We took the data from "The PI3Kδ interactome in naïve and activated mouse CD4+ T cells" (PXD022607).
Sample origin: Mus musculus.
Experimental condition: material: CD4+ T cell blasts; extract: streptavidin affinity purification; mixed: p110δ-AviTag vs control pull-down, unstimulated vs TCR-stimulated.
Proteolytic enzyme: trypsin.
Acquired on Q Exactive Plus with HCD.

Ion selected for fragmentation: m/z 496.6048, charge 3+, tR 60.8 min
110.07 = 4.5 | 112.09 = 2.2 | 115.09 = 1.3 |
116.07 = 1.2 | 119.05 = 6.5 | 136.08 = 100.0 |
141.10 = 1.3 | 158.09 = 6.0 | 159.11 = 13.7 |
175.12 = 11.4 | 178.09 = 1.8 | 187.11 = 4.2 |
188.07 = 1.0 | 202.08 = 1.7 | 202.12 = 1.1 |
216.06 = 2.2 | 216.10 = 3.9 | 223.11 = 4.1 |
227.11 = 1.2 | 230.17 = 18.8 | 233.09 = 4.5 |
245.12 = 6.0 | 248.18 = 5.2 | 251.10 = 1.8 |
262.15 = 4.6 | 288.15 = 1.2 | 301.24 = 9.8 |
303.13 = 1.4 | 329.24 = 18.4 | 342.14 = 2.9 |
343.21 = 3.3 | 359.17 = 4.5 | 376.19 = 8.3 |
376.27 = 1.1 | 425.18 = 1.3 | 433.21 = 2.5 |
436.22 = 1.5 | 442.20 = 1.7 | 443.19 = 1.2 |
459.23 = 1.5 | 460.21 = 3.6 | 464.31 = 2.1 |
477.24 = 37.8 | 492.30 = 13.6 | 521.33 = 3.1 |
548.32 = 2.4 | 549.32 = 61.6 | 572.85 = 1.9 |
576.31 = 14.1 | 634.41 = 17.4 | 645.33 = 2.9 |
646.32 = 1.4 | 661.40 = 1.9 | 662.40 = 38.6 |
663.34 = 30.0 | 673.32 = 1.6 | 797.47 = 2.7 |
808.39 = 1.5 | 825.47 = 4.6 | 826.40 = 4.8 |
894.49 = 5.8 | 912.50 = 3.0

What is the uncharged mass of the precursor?
1486.793 Da; that is (m/z − 1.00728) times 3.

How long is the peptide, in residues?
Residue count: 11.

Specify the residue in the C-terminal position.
R = arginine.

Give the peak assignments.
175.12 = y1, 262.15 = y2, 376.19 = y3, 477.24 = y4, 576.31 = y5, 663.34 = y6, 826.40 = y7, 329.24 = b1, 492.30 = b2, 549.32 = b3, 662.40 = b4, 825.47 = b5, 912.50 = b6, 158.09 = y1-NH3, 245.12 = y2-NH3, 359.17 = y3-NH3, 459.23 = y4-H2O, 460.21 = y4-NH3, 645.33 = y6-H2O, 646.32 = y6-NH3, 808.39 = y7-H2O, 894.49 = b6-H2O, 301.24 = a1, 464.31 = a2, 521.33 = a3, 634.41 = a4, 797.47 = a5, 159.11 = internal SV-CO, 187.11 = internal SV, 202.08 = internal NS, 216.10 = internal TN, 223.11 = internal YS-CO, 233.09 = internal YS-H2O, 251.10 = internal YS, 288.15 = internal SVT, 303.13 = internal TNS, 112.09 = immonium R-NH3, 136.08 = immonium Y, 230.17 = cleaved tag

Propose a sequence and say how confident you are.
[TMT6plex]-VYGLYSVTNSR (confidence 99%)

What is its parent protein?
Tyrosine-protein phosphatase non-receptor type 6 (Ptpn6, P29351), residues 373 to 383.

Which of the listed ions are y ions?
y1, y2, y3, y4, y5, y6 and y7.